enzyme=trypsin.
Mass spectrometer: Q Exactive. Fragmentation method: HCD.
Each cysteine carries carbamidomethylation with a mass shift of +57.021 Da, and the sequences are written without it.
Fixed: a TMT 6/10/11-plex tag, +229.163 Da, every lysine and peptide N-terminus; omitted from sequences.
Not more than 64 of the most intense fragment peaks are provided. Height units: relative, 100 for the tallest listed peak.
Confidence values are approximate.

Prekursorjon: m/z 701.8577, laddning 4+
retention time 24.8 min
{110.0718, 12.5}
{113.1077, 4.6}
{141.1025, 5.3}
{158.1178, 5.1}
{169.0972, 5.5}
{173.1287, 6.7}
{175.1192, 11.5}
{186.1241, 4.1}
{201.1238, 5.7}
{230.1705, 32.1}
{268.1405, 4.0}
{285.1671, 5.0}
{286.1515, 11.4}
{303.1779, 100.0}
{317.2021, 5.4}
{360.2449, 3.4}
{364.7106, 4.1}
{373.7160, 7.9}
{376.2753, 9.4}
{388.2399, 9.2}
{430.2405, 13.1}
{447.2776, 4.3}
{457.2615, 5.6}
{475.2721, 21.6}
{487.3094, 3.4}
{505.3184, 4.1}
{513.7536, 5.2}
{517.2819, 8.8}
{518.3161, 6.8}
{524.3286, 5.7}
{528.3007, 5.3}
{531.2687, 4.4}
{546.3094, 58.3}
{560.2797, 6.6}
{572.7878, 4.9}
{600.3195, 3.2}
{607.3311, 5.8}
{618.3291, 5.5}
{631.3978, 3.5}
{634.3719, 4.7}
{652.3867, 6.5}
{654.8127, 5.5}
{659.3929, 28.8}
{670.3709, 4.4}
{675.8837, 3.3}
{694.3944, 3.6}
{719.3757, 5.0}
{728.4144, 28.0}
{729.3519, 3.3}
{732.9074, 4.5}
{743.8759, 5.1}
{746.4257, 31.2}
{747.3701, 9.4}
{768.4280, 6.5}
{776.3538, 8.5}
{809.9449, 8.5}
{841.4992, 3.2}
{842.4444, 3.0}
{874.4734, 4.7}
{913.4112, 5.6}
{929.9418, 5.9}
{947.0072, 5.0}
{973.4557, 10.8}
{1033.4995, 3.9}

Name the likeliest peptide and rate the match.
SASALSISGGEEKSEHSEAADQR, probability 99%

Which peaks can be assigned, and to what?
y2 303.1779
b4 546.3094
whole tag 230.1705
b6 746.4257
b5 659.3929
b6-H2O 728.4144
b3 475.2721
imm H 110.0718
y1 175.1192
y2-NH3 286.1515
y16 2+ 973.4557
b2 388.2399
y7 776.3538
a4 518.3161
internal-LS-CO 173.1287
y5 560.2797
y15 2+ 929.9418
internal-LS 201.1238
b3-H2O 457.2615
y8 913.4112
b1 317.2021
b4-H2O 528.3007
y11 2+ 743.8759
y2-H2O 285.1671
a3 447.2776
a5 631.3978
a2 360.2449
internal-EK 487.3094
b7-H2O 841.4992

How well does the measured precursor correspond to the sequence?
The theoretical m/z is 701.8570, which gives an error of +1.0 ppm.

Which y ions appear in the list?
y1, y2, y5, y7, y8, y11, y15 and y16.

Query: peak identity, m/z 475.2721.
The ion b3 gives the peak at m/z 475.2721; it corresponds to the first 3 residues (SAS), charge 1+.